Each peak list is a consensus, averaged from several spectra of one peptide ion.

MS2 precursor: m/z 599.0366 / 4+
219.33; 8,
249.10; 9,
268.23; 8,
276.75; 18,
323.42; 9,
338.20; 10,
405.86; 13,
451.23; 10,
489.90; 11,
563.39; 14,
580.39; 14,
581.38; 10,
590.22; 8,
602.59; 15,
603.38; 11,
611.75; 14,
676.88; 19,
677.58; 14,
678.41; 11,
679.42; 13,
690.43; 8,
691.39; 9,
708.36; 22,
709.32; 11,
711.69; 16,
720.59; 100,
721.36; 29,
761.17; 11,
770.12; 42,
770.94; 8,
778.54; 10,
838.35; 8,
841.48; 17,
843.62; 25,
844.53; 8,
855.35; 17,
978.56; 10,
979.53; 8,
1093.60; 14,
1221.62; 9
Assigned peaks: y2 338.20, y3 451.23, y5 678.41, y6 841.48, y7 978.56, y7++ 489.90, y8 1093.60, y9 1221.62, y9++ 611.75, y10++ 676.88, y11++ 720.59, y12++ 770.12, y13++ 843.62, b5 580.39, b7 855.35, b2-NH3 249.10, b6-H2O 690.43, b7-NH3 838.35, b6-NH3 or y16+++ 691.39, b6 or b12++ 708.36, y7 isotope 979.53
Best hit: QHGWAQFVSMQDHYNLIYR
Conf.: firm
Other possibilities: nothing close
Modified residues: none
Calculated monoisotopic mass: 2392.1171 Da
Matched intensity: 62%
Bonds covered: 12 of 18
From protein: 1-deoxyxylulose-5-phosphate synthase YajO (yajO, P77735)
Position in protein: 173-191
Taxon: Escherichia coli
Residues the ladder does not order: Q1-A5, N15-L16, Y18-R19

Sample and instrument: The biological source of the sample is Escherichia coli. Fragmentation technique: HCD. The fragment scans are low resolution (about ±0.5 m/z).